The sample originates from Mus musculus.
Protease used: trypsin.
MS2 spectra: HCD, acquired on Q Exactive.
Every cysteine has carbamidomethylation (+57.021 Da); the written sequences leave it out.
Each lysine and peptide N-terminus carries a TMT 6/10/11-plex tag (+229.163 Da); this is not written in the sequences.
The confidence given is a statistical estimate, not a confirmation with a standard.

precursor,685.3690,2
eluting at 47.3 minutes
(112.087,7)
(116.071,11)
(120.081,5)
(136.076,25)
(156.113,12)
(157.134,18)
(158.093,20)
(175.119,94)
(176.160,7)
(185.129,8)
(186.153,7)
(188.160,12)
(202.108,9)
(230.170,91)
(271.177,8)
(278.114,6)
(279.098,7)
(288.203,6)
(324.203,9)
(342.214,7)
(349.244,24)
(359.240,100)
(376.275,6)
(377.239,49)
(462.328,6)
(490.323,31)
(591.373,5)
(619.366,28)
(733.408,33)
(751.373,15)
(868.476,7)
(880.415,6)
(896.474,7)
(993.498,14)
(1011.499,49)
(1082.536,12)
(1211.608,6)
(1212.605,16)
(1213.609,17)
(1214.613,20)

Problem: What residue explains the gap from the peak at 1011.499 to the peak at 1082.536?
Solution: The separation is 71.037, consistent with alanine (A) at residue mass 71.037.

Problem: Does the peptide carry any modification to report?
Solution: No, there is none to report.

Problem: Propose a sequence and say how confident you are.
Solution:
1) FLENYDAIR (very strong)

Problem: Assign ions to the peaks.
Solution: {"112.087": "immonium R-NH3", "120.081": "immonium F", "136.076": "immonium Y", "157.134": "internal AI-CO", "158.093": "y1-NH3", "175.119": "y1", "185.129": "internal AI", "230.170": "tag ion", "271.177": "y2-NH3", "278.114": "internal NY", "279.098": "internal YD", "288.203": "y2", "342.214": "y3-NH3", "349.244": "a1", "359.240": "y3", "377.239": "b1", "462.328": "a2", "490.323": "b2", "591.373": "a3", "619.366": "b3", "733.408": "b4", "751.373": "y6", "868.476": "a5", "880.415": "y7", "896.474": "b5", "993.498": "y8", "1011.499": "b6", "1082.536": "b7"}

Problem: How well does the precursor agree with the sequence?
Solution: The theoretical m/z is 685.3693, which gives an error of -0.4 ppm.

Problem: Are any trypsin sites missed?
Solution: There are none.

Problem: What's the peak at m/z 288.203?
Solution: At m/z 288.203: y2, corresponding to the last 2 residues (IR), charge 1+.

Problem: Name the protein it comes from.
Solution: Ubiquitin carboxyl-terminal hydrolase isozyme L3 (Uchl3, Q9JKB1), residues 137 to 145.